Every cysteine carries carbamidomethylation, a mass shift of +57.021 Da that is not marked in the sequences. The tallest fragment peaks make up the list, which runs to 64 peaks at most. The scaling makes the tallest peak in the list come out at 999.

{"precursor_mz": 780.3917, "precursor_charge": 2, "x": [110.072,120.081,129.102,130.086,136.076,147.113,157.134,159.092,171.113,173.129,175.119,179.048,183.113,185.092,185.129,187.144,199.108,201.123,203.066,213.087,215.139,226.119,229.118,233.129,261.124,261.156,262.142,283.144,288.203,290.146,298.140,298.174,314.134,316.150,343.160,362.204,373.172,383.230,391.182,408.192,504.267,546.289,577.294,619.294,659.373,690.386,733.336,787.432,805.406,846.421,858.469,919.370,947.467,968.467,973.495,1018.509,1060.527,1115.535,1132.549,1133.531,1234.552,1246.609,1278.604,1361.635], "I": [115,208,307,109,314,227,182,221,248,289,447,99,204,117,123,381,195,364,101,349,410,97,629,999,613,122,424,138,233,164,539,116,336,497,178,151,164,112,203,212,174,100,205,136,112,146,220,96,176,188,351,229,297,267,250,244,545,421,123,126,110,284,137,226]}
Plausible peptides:
  LAPYFYDLSQTNK (99%)
Theoretical neutral mass: 1558.7668 Da | Matched intensity: 18% | Cleavages seen: 9 of 12 | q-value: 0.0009 | Protein match: Nucleolar protein 14 homolog (LOC118270217, A0A9R0D6I3) | Precursor neutral mass: 1558.769 Da | Order not shown by the fragments: L1-A2, D7-L8, S9-Q10
Ions assigned:
m/z 147.113: y1
m/z 261.156: y2
m/z 362.204: y3
m/z 577.294: y5
m/z 805.406: y7
m/z 968.467: y8
m/z 1115.535: y9
m/z 1278.604: y10
m/z 185.129: b2
m/z 129.102: y1-H2O
m/z 130.086: y1-NH3
m/z 157.134: a2
m/z 120.081: F immonium
m/z 136.076: Y immonium

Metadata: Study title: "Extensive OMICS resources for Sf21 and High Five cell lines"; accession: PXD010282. The study covers Spodoptera frugiperda and Trichoplusia ni. The sample: strain: Sf21; material: cells; extract: tryptic peptides, high pH reversed-phase prefractionated; method: MaxQuant Andromeda peak list, HCD FTMS. Digestion protease: trypsin. The software merged each recognised isotope cluster into one peak at charge 1.